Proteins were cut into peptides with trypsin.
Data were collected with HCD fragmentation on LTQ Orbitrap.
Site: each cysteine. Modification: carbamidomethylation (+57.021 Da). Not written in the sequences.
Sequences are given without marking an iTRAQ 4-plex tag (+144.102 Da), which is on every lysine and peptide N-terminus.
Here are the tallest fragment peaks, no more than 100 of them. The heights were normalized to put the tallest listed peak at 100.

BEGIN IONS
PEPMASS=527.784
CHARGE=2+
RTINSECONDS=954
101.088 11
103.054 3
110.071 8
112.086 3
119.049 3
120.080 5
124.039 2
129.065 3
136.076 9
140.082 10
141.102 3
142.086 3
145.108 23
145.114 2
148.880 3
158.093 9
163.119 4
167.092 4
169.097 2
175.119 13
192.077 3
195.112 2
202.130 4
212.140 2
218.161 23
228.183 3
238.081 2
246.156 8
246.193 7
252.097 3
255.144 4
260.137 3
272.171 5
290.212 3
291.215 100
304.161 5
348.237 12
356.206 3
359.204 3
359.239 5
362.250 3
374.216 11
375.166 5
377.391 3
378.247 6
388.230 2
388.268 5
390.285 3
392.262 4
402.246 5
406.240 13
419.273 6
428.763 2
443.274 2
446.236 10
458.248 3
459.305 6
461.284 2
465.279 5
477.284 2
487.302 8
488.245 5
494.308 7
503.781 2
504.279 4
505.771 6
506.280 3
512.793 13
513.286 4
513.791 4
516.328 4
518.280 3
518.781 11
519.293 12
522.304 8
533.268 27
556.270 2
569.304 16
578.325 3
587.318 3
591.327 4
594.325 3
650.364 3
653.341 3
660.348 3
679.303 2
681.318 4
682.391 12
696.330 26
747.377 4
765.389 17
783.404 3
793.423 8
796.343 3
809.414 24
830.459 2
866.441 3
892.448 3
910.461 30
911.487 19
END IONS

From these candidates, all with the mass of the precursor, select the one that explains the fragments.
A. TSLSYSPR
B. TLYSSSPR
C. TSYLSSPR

B, TLYSSSPR.

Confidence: 99%
Peak labels: 533.27: y5 | 696.33: y6 | 809.41: y7 | 145.11: cleaved tag | 218.16: a1 | 765.39: b6-H2O | 175.12: y1 | 518.78: prec-H2O++ | 446.24: y4 | 158.09: y1-NH3 | 136.08: Imm-Y | 246.16: b1 | 522.30: b3 | 494.31: a3 | 359.24: b2 | 272.17: y2 | 255.14: y2-NH3 | 591.33: b4-H2O | 359.20: y3 | 112.09: Imm-R-NH3 | 783.40: b6 | 679.30: y6-NH3